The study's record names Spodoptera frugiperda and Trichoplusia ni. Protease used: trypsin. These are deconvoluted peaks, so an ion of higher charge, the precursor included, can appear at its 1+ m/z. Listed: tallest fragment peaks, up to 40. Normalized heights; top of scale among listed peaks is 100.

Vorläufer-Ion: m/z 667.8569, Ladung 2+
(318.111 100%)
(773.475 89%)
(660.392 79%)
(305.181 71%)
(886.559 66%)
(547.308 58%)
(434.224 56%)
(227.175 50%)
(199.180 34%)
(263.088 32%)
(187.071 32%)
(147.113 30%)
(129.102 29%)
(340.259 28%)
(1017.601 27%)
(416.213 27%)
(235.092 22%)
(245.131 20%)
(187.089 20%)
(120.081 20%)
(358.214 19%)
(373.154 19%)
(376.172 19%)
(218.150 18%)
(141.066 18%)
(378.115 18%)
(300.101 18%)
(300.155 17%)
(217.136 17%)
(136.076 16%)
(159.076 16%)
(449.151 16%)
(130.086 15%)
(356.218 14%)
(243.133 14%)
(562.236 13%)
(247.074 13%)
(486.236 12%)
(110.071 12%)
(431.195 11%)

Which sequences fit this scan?
ADMMLILIESAK [99%]

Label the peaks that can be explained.
  129.10 y1-H2O
  130.09 y1-NH3
  147.11 y1
  159.08 a2
  187.07 b2
  199.18 internal LI-CO
  217.14 internal ML-CO
  218.15 y2
  227.18 internal LI
  235.09 internal MM-CO
  243.13 internal IE
  245.13 internal ML
  247.07 internal DM
  263.09 internal MM
  300.10 b3-H2O
  305.18 y3
  318.11 b3
  340.26 internal LIL
  356.22 internal LIE
  358.21 internal MLI
  376.17 internal MML
  378.12 internal DMM
  416.21 y4-H2O
  434.22 y4
  449.15 b4
  547.31 y5
  562.24 b5
  660.39 y6
  773.48 y7
  886.56 y8
  1017.60 y9

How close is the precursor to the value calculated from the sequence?
The m/z should be 667.8565 in theory, so the error is +0.5 ppm.

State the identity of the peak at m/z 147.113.
That peak, m/z 147.113, is y1: the last residue (K), charge 1+.

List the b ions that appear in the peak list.
b2, b3, b4 and b5.